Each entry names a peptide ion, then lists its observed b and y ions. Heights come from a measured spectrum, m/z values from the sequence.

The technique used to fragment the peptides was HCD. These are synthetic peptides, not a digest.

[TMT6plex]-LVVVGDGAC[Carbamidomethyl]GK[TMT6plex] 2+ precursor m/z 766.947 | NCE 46
<pre>
(343.254,100) (b1)
(376.276,12) (y1)
(433.297,18) (y2)
(442.323,64) (b2)
(541.391,26) (b3)
(593.328,9) (y3)
(640.460,4) (b4)
(664.365,2) (y4)
(697.481,1) (b5)
(721.386,13) (y5)
(812.508,4) (b6)
(836.413,2) (y6)
(869.529,2) (b7)
(893.435,5) (y7)
(992.503,2) (y8)
(1091.572,1) (y9)
</pre>

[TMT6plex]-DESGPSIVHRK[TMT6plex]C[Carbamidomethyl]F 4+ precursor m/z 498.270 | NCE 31
<pre>
(166.086,4) (y1)
(345.197,8) (b1)
(359.206,5) (y6 3+)
(420.242,7) (y4 2+)
(458.262,56) (y9 3+)
(474.240,20) (b2)
(477.269,14) (y10 3+)
(488.771,48) (y5 2+)
(538.305,64) (y6 2+)
(561.272,19) (b3)
(594.847,45) (y7 2+)
(618.293,84) (b4)
(638.363,100) (y8 2+)
(686.890,45) (y9 2+)
(715.400,9) (y10 2+)
(802.378,10) (b6)
(915.462,3) (b7)
</pre>

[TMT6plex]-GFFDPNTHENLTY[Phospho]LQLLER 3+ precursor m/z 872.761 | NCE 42
<pre>
(175.119,27) (y1)
(287.192,10) (b1)
(304.162,7) (y2)
(417.246,7) (y3)
(434.260,19) (b2)
(530.330,6) (y4)
(573.282,2) (b8 2+)
(581.328,13) (b3)
(637.804,3) (b9 2+)
(658.388,11) (y5)
(694.825,3) (b10 2+)
(696.355,100) (b4)
(751.367,1) (b11 2+)
(771.472,4) (y6)
(793.408,4) (b5)
(907.451,11) (b6)
(1008.499,6) (b7)
(1115.550,5) (y8)
(1228.634,3) (y9)
(1342.677,3) (y10)
</pre>

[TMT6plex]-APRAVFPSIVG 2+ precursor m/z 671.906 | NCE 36
<pre>
(175.108,24) (y2)
(288.192,2) (y3)
(301.207,14) (b1)
(362.737,5) (b5 2+)
(436.271,18) (b6 2+)
(472.277,6) (y5)
(484.798,16) (b7 2+)
(528.314,100) (b8 2+)
(584.856,82) (b9 2+)
(619.345,2) (y6)
(625.398,2) (b4)
(634.390,37) (b10 2+)
(724.467,4) (b5)
(871.535,12) (b6)
(1042.604,10) (y10)
(1055.620,27) (b8)
(1168.704,13) (b9)
</pre>

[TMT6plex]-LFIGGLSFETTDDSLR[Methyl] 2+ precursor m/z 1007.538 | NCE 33
<pre>
(189.135,41) (y1)
(302.219,4) (y2)
(343.254,95) (b1)
(389.251,97) (y3)
(490.323,100) (b2)
(504.278,63) (y4)
(603.407,69) (b3)
(619.305,4) (y5)
(660.428,22) (b4)
(717.450,20) (b5)
(720.352,6) (y6)
(821.400,17) (y7)
(830.534,28) (b6)
(836.415,1) (y15 2+)
(917.566,18) (b7)
(950.443,7) (y8)
(1064.634,7) (b8)
(1097.511,9) (y9)
(1184.543,21) (y10)
(1193.677,17) (b9)
(1294.724,5) (b10)
(1297.627,5) (y11)
(1354.649,12) (y12)
(1395.772,2) (b11)
(1411.670,49) (y13)
(1510.799,15) (b12)
(1524.754,21) (y14)
(1625.826,16) (b13)
(1671.822,28) (y15)
(1712.858,4) (b14)
(1825.942,3) (b15)
</pre>

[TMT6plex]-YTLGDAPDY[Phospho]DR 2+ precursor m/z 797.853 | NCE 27
<pre>
(175.119,27) (y1)
(393.234,17) (b1)
(494.281,9) (b2)
(533.176,24) (y3)
(607.365,11) (b3)
(664.387,3) (b4)
(745.255,16) (y5)
(779.414,100) (b5)
(816.292,90) (y6)
(850.451,19) (b6)
(931.319,4) (y7)
(988.341,14) (y8)
(1062.531,14) (b8)
(1101.425,4) (y9)
(1202.473,9) (y10)
(1420.587,10) (b10)
</pre>

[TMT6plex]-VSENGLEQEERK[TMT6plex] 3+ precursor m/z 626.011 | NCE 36
<pre>
(266.692,35) (y2 2+)
(329.239,39) (b1)
(331.213,56) (y3 2+)
(376.276,40) (y1)
(395.735,5) (y4 2+)
(416.271,11) (b2)
(459.764,62) (y5 2+)
(524.285,7) (y6 2+)
(532.377,5) (y2)
(545.313,25) (b3)
(580.827,4) (y7 2+)
(609.338,13) (y8 2+)
(659.356,15) (b4)
(661.419,6) (y3)
(666.359,32) (y9 2+)
(716.378,69) (b5)
(730.881,12) (y10 2+)
(750.878,12) (b11 2+)
(774.397,100) (y11 2+)
(790.462,4) (y4)
(829.462,40) (b6)
(918.521,6) (y5)
(958.504,45) (b7)
(1047.563,7) (y6)
(1086.563,11) (b8)
(1160.647,1) (y7)
(1215.605,17) (b9)
(1217.669,6) (y8)
(1331.712,4) (y9)
(1344.648,8) (b10)
(1460.754,1) (y10)
(1547.786,6) (y11)
</pre>

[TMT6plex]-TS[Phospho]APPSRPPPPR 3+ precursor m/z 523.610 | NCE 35
<pre>
(175.119,29) (y1)
(272.172,9) (y2)
(282.169,13) (y5 2+)
(331.218,8) (b1)
(360.219,4) (y6 2+)
(369.224,8) (y3)
(452.262,4) (y8 2+)
(466.277,15) (y4)
(498.216,12) (b2)
(500.788,93) (y9 2+)
(503.750,38) (b7 2+)
(536.307,70) (y10 2+)
(563.330,100) (y5)
(569.253,14) (b3)
</pre>

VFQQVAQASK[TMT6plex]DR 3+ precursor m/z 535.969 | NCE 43
<pre>
(175.119,100) (y1)
(247.144,17) (b2)
(290.146,6) (y2)
(367.722,10) (y4 2+)
(375.203,5) (b3)
(403.240,20) (y5 2+)
(467.269,14) (y6 2+)
(502.788,85) (y7 2+)
(552.322,64) (y8 2+)
(616.351,49) (y9 2+)
(680.381,31) (y10 2+)
(734.436,7) (y4)
(753.915,11) (y11 2+)
(805.473,10) (y5)
(933.531,8) (y6)
(1004.569,22) (y7)
(1103.637,5) (y8)
</pre>

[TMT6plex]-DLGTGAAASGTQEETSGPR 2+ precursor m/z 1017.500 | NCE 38
<pre>
(175.119,8) (y1)
(272.172,7) (y2)
(329.193,10) (y3)
(345.197,100) (b1)
(416.225,7) (y4)
(458.281,26) (b2)
(515.303,23) (b3)
(517.273,28) (y5)
(616.350,19) (b4)
(646.315,16) (y6)
(673.372,19) (b5)
(744.409,32) (b6)
(775.358,4) (y7)
(815.446,30) (b7)
(886.483,24) (b8)
(903.417,6) (y8)
(973.515,9) (b9)
(1061.486,11) (y10)
(1148.518,16) (y11)
(1219.555,15) (y12)
(1259.643,4) (b12)
(1290.592,15) (y13)
(1361.629,8) (y14)
(1388.686,4) (b13)
(1418.651,16) (y15)
(1517.728,6) (b14)
(1519.698,5) (y16)
(1576.720,16) (y17)
(1689.804,10) (y18)
</pre>

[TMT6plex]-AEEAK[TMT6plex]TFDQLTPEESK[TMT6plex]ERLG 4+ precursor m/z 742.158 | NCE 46
<pre>
(189.123,4) (y2)
(301.207,39) (b1)
(345.224,38) (y3)
(430.250,48) (b2)
(459.782,12) (y6 2+)
(474.267,10) (y4)
(494.297,40) (b5 2+)
(524.303,8) (y7 2+)
(544.821,23) (b6 2+)
(559.292,61) (b3)
(618.355,9) (b7 2+)
(630.330,36) (b4)
(637.351,12) (y9 2+)
(675.869,100) (b8 2+)
(687.875,3) (y10 2+)
(739.898,19) (b9 2+)
(744.417,3) (y11 2+)
(796.440,3) (b10 2+)
(831.454,8) (b16 3+)
(874.469,3) (b17 3+)
(918.557,12) (y6)
(987.588,2) (b5)
(1047.600,8) (y7)
(1273.695,30) (y9)
(1350.731,3) (b8)
(1374.743,4) (y10)
(1487.827,3) (y11)
</pre>

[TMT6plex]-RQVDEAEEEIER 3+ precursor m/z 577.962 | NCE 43
<pre>
(175.119,85) (y1)
(193.639,18) (b1 2+)
(257.669,17) (b2 2+)
(304.162,15) (y2)
(307.203,6) (b3 2+)
(364.716,100) (b4 2+)
(386.271,31) (b1)
(417.246,22) (y3)
(429.238,30) (b5 2+)
(464.756,16) (b6 2+)
(514.330,4) (b2)
(529.277,26) (b7 2+)
(546.288,17) (y4)
(593.799,14) (b8 2+)
(613.398,5) (b3)
(658.320,6) (b9 2+)
(675.331,18) (y5)
(728.425,25) (b4)
(804.373,10) (y6)
(857.468,11) (b5)
(875.411,13) (y7)
(928.505,6) (b6)
(1004.453,9) (y8)
(1057.548,8) (b7)
(1119.480,4) (y9)
(1186.590,4) (b8)
(1218.548,2) (y10)
(1315.633,2) (b9)
</pre>

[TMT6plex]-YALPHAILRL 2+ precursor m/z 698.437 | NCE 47
<pre>
(288.203,9) (y2)
(361.737,1) (y6 2+)
(393.234,42) (b1)
(401.287,6) (y3)
(406.237,30) (b5 2+)
(441.755,8) (b6 2+)
(464.271,56) (b2)
(514.371,3) (y4)
(577.355,100) (b3)
(585.408,5) (y5)
(674.407,8) (b4)
(722.467,2) (y6)
(811.466,3) (b5)
(819.520,12) (y7)
(932.604,2) (y8)
(1003.641,3) (y9)
</pre>

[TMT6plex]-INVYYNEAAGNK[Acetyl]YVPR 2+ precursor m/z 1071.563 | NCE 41
<pre>
(175.119,22) (y1)
(272.172,41) (y2)
(343.254,59) (b1)
(371.240,9) (y3)
(457.297,100) (b2)
(534.303,7) (y4)
(556.366,35) (b3)
(704.409,3) (y5)
(719.429,22) (b4)
(818.452,2) (y6)
(875.473,3) (y7)
(882.492,8) (b5)
(946.510,3) (y8)
(996.535,5) (b6)
(1017.548,8) (y9)
(1125.578,5) (b7)
(1146.590,1) (y10)
(1196.615,3) (b8)
(1260.633,3) (y11)
(1267.652,1) (b9)
(1423.696,3) (y12)
(1438.716,2) (b11)
(1586.760,1) (y13)
</pre>